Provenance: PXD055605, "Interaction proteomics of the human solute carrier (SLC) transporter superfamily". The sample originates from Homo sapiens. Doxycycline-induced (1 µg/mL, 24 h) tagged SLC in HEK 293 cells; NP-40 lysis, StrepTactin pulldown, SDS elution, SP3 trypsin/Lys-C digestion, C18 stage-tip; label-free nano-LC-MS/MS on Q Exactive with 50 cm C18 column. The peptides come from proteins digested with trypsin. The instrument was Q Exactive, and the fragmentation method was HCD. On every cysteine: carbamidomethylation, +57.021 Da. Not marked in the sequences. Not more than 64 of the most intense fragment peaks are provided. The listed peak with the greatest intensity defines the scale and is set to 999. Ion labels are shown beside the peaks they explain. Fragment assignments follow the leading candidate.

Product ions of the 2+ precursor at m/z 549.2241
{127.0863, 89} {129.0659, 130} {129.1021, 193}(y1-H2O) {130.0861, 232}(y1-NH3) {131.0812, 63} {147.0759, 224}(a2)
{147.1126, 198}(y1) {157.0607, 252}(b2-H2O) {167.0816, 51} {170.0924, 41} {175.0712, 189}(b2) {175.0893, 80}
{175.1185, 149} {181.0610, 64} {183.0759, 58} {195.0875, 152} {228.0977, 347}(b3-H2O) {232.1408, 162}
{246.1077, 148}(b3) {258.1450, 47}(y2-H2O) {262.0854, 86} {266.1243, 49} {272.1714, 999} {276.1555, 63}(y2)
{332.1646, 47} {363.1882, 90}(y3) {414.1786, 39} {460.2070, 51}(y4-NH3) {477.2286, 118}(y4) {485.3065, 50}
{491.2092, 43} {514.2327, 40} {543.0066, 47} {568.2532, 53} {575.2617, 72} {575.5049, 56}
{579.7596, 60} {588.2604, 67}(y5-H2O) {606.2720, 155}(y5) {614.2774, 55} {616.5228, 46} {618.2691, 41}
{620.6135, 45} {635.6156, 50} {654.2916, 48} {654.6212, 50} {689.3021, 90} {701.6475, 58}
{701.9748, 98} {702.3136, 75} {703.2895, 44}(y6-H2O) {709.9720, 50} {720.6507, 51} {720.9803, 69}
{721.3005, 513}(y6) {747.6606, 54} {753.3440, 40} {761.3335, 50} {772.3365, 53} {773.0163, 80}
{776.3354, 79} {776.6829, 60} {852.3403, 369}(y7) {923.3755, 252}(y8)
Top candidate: SSAMDENSEK
Certainty: 99%
PTMs: none
Theoretical neutral mass: 1096.4343 Da
Matched intensity: 48%
Cleavages seen: 8 of 9
Protein: Proteinase-activated receptor 2 (F2RL1, P55085)